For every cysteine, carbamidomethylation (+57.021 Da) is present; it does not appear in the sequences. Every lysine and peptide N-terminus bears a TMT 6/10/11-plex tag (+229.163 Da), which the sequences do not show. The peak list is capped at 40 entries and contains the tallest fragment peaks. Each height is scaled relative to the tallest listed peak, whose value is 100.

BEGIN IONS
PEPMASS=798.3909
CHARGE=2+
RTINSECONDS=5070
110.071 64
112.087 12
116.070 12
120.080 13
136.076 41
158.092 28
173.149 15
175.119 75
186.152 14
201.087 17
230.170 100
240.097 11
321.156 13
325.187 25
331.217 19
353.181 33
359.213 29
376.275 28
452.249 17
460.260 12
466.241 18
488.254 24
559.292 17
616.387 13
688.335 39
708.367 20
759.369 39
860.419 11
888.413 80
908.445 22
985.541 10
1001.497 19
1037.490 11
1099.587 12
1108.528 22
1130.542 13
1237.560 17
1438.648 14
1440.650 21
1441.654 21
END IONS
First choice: EEAQ[Deamidated]AEIEQYR (99%)
Modifications: deamidation on Q4
Mass error: -0.3 ppm
Explained intensity: 68%
Bonds covered: 9 of 10
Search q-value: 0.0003
From protein: V-type proton ATPase subunit G 1 (ATP6V1G1, O75348)
Stretches of unproven order: Q9-Y10
Peak identities: y1 +R = 175.119, y3 +QY = 466.241, y5 +IE = 708.367, y7 +AE = 908.445, y8 +Q[Deamidated] = 1037.490, y9 +A = 1108.528, y10 +E = 1237.560, b1 +E = 359.213, b2 +E = 488.254, b3 +A = 559.292, b4 +Q[Deamidated] = 688.335, b5 +A = 759.369, b6 +E = 888.413, b7 +I = 1001.497, b8 +E = 1130.542, y1-NH3 = 158.092, y2-NH3 = 321.156, a1 = 331.217, a2 = 460.260, a6 = 860.419, int(EA) = 201.087, immonium R-NH3 = 112.087, immonium Y = 136.076, whole tag = 230.170

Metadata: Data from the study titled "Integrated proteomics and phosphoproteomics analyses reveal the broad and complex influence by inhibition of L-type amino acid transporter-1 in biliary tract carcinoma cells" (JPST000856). In terms of species, the sample is from Homo sapiens. Conditions of this sample: strain: HuCCT1; material: biliary tract cancer cells; extract: whole proteome. Peptides were produced with trypsin as the protease. MS instrument: Q Exactive.